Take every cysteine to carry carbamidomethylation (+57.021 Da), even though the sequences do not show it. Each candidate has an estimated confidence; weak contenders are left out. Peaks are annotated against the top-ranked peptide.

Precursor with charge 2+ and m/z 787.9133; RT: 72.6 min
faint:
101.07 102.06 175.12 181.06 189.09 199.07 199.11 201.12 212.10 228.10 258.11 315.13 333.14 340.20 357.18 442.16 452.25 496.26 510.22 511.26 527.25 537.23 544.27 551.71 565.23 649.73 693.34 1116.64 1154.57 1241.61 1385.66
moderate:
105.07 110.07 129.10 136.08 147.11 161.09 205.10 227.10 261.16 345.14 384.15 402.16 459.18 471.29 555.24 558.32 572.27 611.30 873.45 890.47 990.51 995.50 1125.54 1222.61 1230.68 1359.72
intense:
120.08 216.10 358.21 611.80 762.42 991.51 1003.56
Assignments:
147.11,y1
261.16,y2
358.21,y3
471.29,y4
558.32,y5
762.42,y7
890.47,y8
1003.56,y9
1116.64,y10
1230.68,y11
1359.72,y12
216.10,b2
345.14,b3
459.18,b4
572.27,b5
129.10,y1-H2O
340.20,y3-H2O
873.45,y8-NH3
199.07,b2-NH3
442.16,b4-NH3
555.24,b5-NH3
544.27,a5
201.12,SL internal
205.10,GF internal
212.10,PN internal
258.11,QE internal
357.18,ENI internal
101.07,Imm-Q
102.06,Imm-E
120.08,Imm-F
Candidate peptides:
  SQENILQGFSLPNK (0.99)
Mods: none | Elemental formula: C69H111N19O23 | Precursor error: +1.3 ppm | Explained intensity: 61% | Bond coverage: 11 of 13 | Precursor neutral mass: 1573.812 Da

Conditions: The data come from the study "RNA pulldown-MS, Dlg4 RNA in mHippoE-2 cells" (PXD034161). Sample from Mus musculus. Protein cleavage by trypsin. The measurements were made on Q Exactive HF.